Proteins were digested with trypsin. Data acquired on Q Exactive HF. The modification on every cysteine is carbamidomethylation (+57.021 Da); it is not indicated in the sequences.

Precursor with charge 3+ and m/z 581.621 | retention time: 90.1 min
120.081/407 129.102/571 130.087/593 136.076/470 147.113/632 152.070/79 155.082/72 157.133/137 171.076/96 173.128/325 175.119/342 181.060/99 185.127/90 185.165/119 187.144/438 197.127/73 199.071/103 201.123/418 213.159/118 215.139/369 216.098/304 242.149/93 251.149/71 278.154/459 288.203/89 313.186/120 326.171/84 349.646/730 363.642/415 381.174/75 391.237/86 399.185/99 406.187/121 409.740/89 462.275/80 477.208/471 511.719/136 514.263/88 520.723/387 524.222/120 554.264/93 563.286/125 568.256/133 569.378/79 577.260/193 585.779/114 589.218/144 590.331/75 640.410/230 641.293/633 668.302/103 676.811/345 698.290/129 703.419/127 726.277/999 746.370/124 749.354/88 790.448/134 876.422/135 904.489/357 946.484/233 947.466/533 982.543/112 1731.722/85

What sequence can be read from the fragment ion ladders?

The precursor appears at m/z 581.621 with charge 3+; its neutral mass is 1741.841 Da.

We read the y series from the C-terminus, starting from water plus a proton (19.018):
y1 147.113: +128.095 = K
y2 278.154: +131.041 = M
y3 391.237: +113.083 = L/I
y4 462.275: +71.038 = A
y5 590.331: +128.056 = Q
y6 703.419: +113.088 = L/I
y7 790.448: +87.029 = S
y8 904.489: +114.041 = N
From the final y ion to the whole peptide (MH+): 838.36 = a stretch that the mass alone does not identify

From the N-terminus, the b series, with one proton (1.007) as its origin:
b(n) 589.218: +588.211 = a stretch that the mass alone does not identify
b(n) 726.277: +137.059 = H

From b 726.277, y 904.489 and the neutral mass: 113.09 = L/I

From these steps alone: (588.211 Da)HLNSLQALMK. I and L are not distinguished.

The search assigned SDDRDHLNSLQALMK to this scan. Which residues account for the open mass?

588.211 Da is SDDRD, whose residues add up to 588.214.
The whole peptide comes to 1741.842 Da, against 1741.841 measured.

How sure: 99%
Peak labels:
  129.102 y1-H2O
  130.087 y1-NH3
  147.113 y1
  157.133 int. AL-CO
  173.128 int. SL-CO
  185.127 int. AL
  201.123 int. SL
  242.149 int. LQ
  251.149 int. HL
  278.154 y2
  313.186 int. LQA
  363.642 b6++
  391.237 y3
  462.275 y4
  477.208 b8++
  511.719 b9-H2O++
  520.723 b9++
  524.222 int. DRDH
  568.256 b10-H2O++
  577.260 b10++
  589.218 b5
  590.331 y5
  641.293 b11++
  668.302 b12-NH3++
  676.811 b12++
  703.419 y6
  726.277 b6
  790.448 y7
  904.489 y8